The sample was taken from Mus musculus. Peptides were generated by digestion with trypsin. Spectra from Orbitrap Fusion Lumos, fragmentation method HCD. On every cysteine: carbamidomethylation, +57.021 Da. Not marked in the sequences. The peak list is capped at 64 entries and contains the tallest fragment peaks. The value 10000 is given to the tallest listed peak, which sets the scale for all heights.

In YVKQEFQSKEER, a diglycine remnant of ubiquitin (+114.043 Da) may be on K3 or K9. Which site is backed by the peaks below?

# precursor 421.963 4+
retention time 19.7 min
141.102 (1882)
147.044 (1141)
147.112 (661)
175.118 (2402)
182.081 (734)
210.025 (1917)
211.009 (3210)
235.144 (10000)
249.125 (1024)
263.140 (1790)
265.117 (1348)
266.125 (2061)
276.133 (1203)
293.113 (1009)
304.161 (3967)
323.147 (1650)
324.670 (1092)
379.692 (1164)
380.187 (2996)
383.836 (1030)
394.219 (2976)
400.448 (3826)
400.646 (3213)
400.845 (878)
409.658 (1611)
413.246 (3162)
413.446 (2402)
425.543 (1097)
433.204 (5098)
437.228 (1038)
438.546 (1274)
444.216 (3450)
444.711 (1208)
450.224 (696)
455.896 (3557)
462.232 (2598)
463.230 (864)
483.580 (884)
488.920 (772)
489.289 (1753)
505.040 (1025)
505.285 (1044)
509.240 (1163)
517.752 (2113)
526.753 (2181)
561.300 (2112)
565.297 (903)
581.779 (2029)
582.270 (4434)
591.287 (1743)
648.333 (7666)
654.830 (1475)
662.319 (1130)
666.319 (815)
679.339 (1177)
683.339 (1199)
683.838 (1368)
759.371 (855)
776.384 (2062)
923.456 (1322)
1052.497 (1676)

YVK[GG]QEFQSKEER, modified at K3. On the basis of y8 2+ at 526.753, y4 at 561.300 and y6 at 776.384, the site that fits is K3, not K9.

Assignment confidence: secure
Matched peaks: 235.144 [a2], 648.333 [y5], 433.204 [y3], 582.270 [y9-NH3 2+], 304.161 [y2], 380.187 [y6-NH3 2+], 462.232 [y7 2+], 175.118 [y1], 526.753 [y8 2+], 517.752 [y8-H2O 2+], 561.300 [y4], 776.384 [y6], 581.779 [y9-H2O 2+], 263.140 [b2], 1052.497 [y8], 923.456 [y7], 276.133 [int FQ], 379.692 [y6-H2O 2+], 324.670 [y5 2+], 505.285 [b3], 759.371 [y6-NH3]